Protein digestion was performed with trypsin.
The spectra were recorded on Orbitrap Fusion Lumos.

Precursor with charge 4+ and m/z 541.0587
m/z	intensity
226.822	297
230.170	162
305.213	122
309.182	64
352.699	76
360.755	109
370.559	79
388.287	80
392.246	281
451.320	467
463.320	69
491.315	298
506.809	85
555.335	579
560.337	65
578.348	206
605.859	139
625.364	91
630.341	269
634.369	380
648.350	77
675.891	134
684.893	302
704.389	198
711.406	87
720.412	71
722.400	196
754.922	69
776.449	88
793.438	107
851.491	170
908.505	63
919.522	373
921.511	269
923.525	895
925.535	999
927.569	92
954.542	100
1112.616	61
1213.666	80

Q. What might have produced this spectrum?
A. {"(+304.21)-SVSGSATGTPYELRK(+304.21)": "99%"}

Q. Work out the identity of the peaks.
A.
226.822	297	n/a
230.170	162	n/a
305.213	122	whole tag
309.182	64	n/a
352.699	76	n/a
360.755	109	y3^2+
370.559	79	y6^3+
388.287	80	n/a
392.246	281	b1
451.320	467	y1
463.320	69	a2
491.315	298	b2
506.809	85	y5^2+
555.335	579	y6^2+
560.337	65	b3-18
578.348	206	b3
605.859	139	y7^2+
625.364	91	y8-18^2+
630.341	269	n/a
634.369	380	y8^2+
648.350	77	n/a
675.891	134	y9-18^2+
684.893	302	y9^2+
704.389	198	b5-18
711.406	87	y10-18^2+
720.412	71	y10^2+
722.400	196	b5
754.922	69	y11-18^2+
776.449	88	n/a
793.438	107	b6
851.491	170	n/a
908.505	63	n/a
919.522	373	n/a
921.511	269	n/a
923.525	895	n/a
925.535	999	n/a
927.569	92	n/a
954.542	100	n/a
1112.616	61	n/a
1213.666	80	n/a